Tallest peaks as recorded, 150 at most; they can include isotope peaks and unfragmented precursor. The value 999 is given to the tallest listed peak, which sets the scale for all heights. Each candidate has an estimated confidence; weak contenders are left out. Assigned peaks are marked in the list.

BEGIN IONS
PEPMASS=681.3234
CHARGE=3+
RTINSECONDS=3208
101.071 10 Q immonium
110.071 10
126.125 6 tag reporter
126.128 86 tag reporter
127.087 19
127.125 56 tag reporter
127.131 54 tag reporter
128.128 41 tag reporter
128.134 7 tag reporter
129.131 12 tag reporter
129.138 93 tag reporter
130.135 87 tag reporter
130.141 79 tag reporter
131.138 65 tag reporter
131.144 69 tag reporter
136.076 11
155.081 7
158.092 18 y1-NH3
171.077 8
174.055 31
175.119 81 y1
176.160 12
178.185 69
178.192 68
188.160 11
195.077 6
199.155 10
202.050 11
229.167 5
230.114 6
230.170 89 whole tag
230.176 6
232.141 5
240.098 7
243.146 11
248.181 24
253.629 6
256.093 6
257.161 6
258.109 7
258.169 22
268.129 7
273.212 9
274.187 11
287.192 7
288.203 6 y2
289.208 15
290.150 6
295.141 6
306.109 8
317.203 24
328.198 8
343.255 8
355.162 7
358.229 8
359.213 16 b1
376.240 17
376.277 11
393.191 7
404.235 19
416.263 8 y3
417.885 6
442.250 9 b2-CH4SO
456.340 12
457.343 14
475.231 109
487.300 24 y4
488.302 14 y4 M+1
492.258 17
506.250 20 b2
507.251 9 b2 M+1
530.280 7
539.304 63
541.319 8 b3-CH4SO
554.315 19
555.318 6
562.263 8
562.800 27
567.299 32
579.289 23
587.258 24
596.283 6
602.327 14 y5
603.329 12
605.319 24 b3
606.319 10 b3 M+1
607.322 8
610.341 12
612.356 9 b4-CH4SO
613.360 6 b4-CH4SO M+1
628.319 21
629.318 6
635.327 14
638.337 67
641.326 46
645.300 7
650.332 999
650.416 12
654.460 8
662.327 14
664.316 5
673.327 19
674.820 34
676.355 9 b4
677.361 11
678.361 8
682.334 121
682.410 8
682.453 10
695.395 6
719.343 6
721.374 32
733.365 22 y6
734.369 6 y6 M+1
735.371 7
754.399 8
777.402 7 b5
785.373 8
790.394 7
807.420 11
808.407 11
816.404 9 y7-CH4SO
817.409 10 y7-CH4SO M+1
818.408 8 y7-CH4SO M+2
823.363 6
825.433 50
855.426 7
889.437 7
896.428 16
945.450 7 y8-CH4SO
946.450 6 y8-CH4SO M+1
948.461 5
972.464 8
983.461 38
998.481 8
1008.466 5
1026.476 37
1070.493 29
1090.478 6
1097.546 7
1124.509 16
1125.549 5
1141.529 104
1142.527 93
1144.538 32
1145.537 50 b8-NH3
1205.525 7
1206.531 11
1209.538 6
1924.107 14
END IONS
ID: [+229.1629]-EM[+15.9949]VATQQEM[+15.9949]MDAQLR
Assignment confidence: fairly high
Runners-up: [+229.1629]-EM[+15.9949]VATQQEMM[+15.9949]DAQLR (very low)
These differ only in where the modification sits.
Cleavages seen: 11 of 14
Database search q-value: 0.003
Protein match: NADH dehydrogenase [ubiquinone] 1 beta subcomplex subunit 7 (NDUFB7, P17568)
Position in protein: 38-52
Protein's organism: Homo sapiens
Stretches of unproven order: Q6-M9

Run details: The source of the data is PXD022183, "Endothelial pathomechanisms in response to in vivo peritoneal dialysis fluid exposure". The sample was taken from Homo sapiens. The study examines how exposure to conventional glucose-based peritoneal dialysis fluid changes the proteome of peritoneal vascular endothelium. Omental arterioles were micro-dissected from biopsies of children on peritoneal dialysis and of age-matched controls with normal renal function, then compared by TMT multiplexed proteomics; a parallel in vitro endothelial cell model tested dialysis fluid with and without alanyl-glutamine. Protease used: trypsin. Instrument: Q Exactive (fragmentation by HCD).